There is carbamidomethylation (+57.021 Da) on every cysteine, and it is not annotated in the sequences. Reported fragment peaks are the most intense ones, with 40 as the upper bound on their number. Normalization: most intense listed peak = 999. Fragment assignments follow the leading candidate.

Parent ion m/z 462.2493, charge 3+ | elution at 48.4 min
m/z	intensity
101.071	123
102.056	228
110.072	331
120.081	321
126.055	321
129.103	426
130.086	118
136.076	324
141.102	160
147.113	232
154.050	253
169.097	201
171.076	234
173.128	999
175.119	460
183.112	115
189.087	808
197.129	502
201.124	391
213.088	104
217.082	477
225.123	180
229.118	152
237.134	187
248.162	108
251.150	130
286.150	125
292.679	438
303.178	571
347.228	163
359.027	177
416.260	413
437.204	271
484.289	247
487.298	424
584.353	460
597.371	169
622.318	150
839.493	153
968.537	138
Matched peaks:
mz,ion
102.056,imm(E)
110.072,imm(H)
129.103,y1-H2O
130.086,y1-NH3
147.113,y1
189.087,a2
217.082,b2
248.162,y2
347.228,y3
484.289,y4
597.371,y5
839.493,y7
968.537,y8
First choice: SETVEEIIHVTK
Confidence in the match: confident
Chemical formula: C60H101N15O22
Theoretical neutral mass: 1383.7246 Da
Matched intensity: 31%
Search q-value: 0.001
Precursor neutral mass: 1383.726 Da
Residues whose order the peaks leave open: S1-E2, T3-V4, E6-I7

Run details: The proteins were cleaved with trypsin. The instrument in this experiment was Q Exactive; ions were fragmented by HCD.